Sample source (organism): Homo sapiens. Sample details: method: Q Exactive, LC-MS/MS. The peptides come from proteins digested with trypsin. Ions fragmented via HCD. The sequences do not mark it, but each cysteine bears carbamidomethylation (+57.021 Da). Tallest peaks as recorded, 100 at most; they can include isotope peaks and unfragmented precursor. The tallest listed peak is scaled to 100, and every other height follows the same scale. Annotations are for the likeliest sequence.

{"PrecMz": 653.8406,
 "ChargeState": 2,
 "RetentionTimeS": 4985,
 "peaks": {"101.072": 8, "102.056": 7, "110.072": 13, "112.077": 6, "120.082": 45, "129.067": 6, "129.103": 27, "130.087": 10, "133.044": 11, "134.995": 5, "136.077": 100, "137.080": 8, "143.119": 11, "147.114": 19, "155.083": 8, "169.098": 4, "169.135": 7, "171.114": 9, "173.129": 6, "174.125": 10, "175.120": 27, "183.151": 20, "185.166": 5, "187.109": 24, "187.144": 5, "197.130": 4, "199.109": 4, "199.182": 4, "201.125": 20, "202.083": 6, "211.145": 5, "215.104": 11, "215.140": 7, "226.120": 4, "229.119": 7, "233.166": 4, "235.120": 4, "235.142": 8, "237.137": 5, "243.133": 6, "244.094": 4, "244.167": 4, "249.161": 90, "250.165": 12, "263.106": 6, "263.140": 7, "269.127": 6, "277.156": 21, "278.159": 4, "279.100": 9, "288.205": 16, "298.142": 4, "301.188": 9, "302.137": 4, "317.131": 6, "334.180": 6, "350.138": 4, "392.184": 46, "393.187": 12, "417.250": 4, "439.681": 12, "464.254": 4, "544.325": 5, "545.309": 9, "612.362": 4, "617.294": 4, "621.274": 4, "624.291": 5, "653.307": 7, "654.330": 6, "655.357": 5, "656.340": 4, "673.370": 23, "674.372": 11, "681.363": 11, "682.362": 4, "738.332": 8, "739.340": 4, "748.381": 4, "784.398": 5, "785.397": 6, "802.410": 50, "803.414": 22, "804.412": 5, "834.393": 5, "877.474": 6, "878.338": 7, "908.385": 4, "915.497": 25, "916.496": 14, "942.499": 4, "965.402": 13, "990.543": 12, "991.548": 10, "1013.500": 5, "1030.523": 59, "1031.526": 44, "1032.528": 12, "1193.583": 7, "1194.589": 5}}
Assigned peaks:
  175.120 y1
  288.205 y2
  417.250 y3
  545.309 y4
  673.370 y5
  802.410 y6
  915.497 y7
  1030.523 y8
  1193.583 y9
  277.156 b2
  392.184 b3
  656.340 y5-NH3
  784.398 y6-H2O
  1013.500 y8-NH3
  249.161 a2
  201.125 int DI-CO
  215.140 int IE-CO
  229.119 int DI
  243.133 int IE
  279.100 int YD
  101.072 Imm-Q
  102.056 Imm-E
  136.077 Imm-Y
  137.080 Imm-Y M+1
  250.165 a2 M+1
  278.159 b2 M+1
  393.187 b3 M+1
  674.372 y5 M+1
  803.414 y6 M+1
  804.412 y6 M+2
  916.496 y7 M+1
  1031.526 y8 M+1
  1032.528 y8 M+2
  1194.589 y9 M+1
Suggested sequence: LYDIEQQQ(+0.98)IR [high, 95%]
PTMs: deamidation on Q8; Formula: C57H91N15O20; Monoisotopic mass: 1305.6565 Da; Error: +7.8 ppm; Neutral mass: 1305.667 Da